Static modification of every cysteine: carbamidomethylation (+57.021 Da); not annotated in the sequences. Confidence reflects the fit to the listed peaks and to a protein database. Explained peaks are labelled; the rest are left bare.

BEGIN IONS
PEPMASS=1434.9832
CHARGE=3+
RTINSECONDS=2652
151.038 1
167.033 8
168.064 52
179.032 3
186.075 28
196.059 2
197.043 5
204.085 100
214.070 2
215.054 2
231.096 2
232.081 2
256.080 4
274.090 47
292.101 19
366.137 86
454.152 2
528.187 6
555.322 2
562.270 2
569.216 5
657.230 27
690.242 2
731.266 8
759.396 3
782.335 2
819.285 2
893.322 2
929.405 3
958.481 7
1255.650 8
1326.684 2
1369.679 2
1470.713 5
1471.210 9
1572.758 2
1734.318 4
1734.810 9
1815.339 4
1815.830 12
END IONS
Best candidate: unidentified
Measured neutral mass: 4301.928 Da

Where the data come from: Proteolysis: trypsin. Method used for fragmentation: HCD.